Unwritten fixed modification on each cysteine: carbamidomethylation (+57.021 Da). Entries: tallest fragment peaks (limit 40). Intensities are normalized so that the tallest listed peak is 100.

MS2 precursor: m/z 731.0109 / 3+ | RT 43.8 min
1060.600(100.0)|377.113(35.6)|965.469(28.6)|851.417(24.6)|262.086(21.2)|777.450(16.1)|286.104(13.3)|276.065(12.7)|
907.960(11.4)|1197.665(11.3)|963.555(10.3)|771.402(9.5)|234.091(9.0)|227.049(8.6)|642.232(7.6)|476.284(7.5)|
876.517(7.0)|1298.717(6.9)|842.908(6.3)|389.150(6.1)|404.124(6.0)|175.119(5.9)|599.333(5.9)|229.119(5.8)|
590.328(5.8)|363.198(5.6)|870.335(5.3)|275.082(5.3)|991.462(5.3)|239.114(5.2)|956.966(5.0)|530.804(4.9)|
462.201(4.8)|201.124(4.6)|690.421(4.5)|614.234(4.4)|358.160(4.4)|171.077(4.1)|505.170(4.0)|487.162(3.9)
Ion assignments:
* 175.119 = y1
* 201.124 = int. LS
* 229.119 = int. DI
* 234.091 = a2
* 239.114 = int. TH
* 262.086 = b2
* 275.082 = int. CN
* 276.065 = int. CD
* 363.198 = y3
* 377.113 = b3
* 389.150 = int. CDI
* 404.124 = int. CNE
* 476.284 = y4
* 505.170 = int. CNET
* 530.804 = y10(2+)
* 590.328 = y11-H2O(2+)
* 599.333 = y11(2+)
* 690.421 = y6
* 771.402 = y14(2+)
* 777.450 = y7
* 842.908 = y15-NH3(2+)
* 851.417 = y15(2+)
* 876.517 = y8
* 907.960 = y16(2+)
* 956.966 = y17-NH3(2+)
* 963.555 = y9
* 965.469 = y17(2+)
* 1060.600 = y10
* 1197.665 = y11
* 1298.717 = y12
ID: TCDICNETHPSVSTILSTR
Certainty: very high
PTMs: only the fixed ones
Molecular formula: C88H147N27O34S2
Theoretical neutral mass: 2190.0045 Da
Backbone bonds with an ion: 14 of 18
Residues whose order the peaks leave open: T1-C2, N6-E7, T14-I15, S17-T18

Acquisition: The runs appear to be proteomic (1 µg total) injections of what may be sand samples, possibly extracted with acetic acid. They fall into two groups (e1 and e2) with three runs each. Peptides were generated by digestion with trypsin. Which fragmentation method? HCD.